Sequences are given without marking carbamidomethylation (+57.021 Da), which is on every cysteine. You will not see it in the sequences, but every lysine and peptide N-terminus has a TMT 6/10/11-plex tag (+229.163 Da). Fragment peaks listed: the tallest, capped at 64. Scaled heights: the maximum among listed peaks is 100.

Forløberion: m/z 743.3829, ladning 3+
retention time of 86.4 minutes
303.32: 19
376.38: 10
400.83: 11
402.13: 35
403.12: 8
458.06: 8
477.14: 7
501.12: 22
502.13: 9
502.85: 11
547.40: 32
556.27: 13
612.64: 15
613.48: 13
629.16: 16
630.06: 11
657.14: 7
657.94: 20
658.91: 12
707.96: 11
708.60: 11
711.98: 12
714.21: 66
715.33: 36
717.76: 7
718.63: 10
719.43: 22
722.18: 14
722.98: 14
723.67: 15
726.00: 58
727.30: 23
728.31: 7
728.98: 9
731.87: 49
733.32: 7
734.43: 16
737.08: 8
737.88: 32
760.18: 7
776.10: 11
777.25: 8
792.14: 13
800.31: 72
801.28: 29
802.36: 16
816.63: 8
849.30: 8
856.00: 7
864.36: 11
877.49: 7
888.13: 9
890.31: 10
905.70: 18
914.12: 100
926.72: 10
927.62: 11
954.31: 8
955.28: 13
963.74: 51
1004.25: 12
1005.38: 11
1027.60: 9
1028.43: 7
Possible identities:
1. LM[Oxidation]NDFSSALNNFQVVQR	strong, 90%
Modified residues: oxidation on M2; Formula: C94[13C]4H155N26[15N]O30S; Theoretical neutral mass: 2227.1258 Da; Explained intensity: 39%; Bond coverage: 9 of 16
Peak identities: 402.13 [y3]; 501.12 [y4]; 629.16 [y5]; 890.31 [y7]; 1004.25 [y8]; 502.85 [y8++]; 719.43 [b4]; 556.27 [b8++]; 612.64 [b9++]; 800.31 [b12++]; 864.36 [b13++]; 914.12 [b14++]; 963.74 [b15++]; 1027.60 [b16++]; 849.30 [b5-NH3]; 547.40 [b8-H2O++]; 717.76 [b11-H2O++]; 403.12 [y3 M+1]; 502.13 [y4 M+1]

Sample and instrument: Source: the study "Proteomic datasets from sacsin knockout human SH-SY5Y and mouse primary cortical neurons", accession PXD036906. Source species: Mus musculus. The protease used was trypsin. Ions fragmented via CID. Fragment tolerance: 0.5 m/z.